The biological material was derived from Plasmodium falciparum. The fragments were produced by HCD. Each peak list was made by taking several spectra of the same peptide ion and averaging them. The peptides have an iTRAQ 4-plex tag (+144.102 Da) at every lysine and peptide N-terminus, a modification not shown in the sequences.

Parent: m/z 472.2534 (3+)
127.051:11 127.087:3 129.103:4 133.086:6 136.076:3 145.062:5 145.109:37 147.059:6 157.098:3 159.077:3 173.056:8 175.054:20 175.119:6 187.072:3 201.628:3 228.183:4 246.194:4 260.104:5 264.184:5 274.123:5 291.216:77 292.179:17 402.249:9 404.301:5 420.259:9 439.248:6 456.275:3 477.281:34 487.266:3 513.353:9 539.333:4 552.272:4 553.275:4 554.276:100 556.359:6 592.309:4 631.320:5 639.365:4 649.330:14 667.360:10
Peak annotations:
129.103,int(VG-CO)
145.062,int(GD-CO)
145.109,cleaved tag
157.098,int(VG)
159.077,int(GE-CO)
173.056,int(GD)
187.072,int(GE)
201.628,y2-H2O++
264.184,a1
291.216,y1
292.179,b1
402.249,y2-H2O
420.259,y2
439.248,b2
477.281,y3
554.276,b3
592.309,y4
631.320,y5-H2O
639.365,a4
649.330,y5
667.360,b4
Peptide matches:
  FFDLVGDGEK (confidence 0.99)
Molecular formula: C60[13C]6H99N13[15N]2O19; Monoisotopic mass: 1413.7384 Da; Share of listed intensity explained: 77%